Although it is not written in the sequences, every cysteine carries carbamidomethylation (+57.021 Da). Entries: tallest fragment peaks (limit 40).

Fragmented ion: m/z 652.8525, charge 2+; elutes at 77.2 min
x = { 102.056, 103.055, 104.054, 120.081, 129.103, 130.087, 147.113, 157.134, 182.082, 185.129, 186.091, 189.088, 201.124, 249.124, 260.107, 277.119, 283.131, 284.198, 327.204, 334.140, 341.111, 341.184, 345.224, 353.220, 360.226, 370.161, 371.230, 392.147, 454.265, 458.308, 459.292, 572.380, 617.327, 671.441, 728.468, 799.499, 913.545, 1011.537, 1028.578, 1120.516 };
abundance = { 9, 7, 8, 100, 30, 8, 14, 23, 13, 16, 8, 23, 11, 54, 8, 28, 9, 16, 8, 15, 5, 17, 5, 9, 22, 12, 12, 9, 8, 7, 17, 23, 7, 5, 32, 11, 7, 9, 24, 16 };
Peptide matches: {"FEDNAGVIVNVK": "confident, 99%"}
PTMs: none
Molecular formula: C58H93N15O19
Calculated mass: 1303.6772 Da
Precursor mass error: +10.1 ppm
Bond coverage: 9 of 11
Species: Nematostella vectensis
Residues the ladder does not order: F1-E2, N10-V11
Fragment matches:
- imm(E), 102.06
- imm(F), 120.08
- y_1-H2O, 129.10
- y_1-NH3, 130.09
- y_1, 147.11
- a_2, 249.12
- b_2, 277.12
- internal IVN, 327.20
- y_3, 360.23
- b_3, 392.15
- y_4, 459.29
- y_5, 572.38
- y_6, 671.44
- y_7, 728.47
- y_8, 799.50
- y_9, 913.55
- y_10-NH3, 1011.54
- y_10, 1028.58

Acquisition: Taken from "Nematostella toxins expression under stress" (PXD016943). The sample under study is from Nematostella vectensis. Experimental condition: material: whole polyps (3 females pooled); strain: North Carolina population; treatment: control (20 °C, normal conditions). Peptides were produced with trypsin as the protease. Which instrument and fragmentation? Q Exactive and HCD.